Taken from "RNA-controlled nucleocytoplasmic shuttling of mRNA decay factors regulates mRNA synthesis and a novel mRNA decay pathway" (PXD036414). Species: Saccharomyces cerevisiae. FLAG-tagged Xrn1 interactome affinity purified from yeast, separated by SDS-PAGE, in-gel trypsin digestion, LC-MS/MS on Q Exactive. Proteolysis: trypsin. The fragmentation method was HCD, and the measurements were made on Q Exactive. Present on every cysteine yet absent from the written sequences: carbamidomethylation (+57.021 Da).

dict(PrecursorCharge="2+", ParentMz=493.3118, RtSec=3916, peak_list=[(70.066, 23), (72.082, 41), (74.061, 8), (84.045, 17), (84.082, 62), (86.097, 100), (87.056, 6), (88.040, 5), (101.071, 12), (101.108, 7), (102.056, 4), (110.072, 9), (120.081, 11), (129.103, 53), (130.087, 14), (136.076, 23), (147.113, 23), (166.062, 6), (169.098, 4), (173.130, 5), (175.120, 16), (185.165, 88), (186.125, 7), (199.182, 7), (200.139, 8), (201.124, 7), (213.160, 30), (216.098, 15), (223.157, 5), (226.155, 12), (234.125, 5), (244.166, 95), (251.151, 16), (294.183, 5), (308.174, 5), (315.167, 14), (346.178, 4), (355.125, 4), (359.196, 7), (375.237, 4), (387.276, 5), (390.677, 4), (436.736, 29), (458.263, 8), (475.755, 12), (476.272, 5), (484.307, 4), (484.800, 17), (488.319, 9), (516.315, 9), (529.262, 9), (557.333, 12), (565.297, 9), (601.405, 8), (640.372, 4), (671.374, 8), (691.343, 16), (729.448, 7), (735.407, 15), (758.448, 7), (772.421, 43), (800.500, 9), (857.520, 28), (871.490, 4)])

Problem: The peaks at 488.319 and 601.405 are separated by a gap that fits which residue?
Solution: Delta = 113.086; match: leucine or isoleucine (L/I) (residue mass 113.084).

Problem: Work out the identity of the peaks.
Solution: 175.120 -> y1, 375.237 -> y3, 488.319 -> y4, 601.405 -> y5, 800.500 -> y7, 857.520 -> y8, 186.125 -> b2, 169.098 -> b2-NH3, 101.108 -> a1, 484.307 -> precursor-H2O 2+, 484.800 -> precursor-NH3 2+, 84.045 -> Imm-Q-NH3, 84.082 -> Imm-K-NH3, 86.097 -> Imm-L/I, 101.071 -> Imm-Q

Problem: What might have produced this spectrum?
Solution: KGAQILLSR (0.99)
Probably mixed in: LVTNVVDPK (2+), giving 147.113 -> y1, 213.160 -> b2, 244.166 -> y2, 359.196 -> y3, 458.263 -> y4, 557.333 -> y5, 671.374 -> y6, 772.421 -> y7, 871.490 -> y8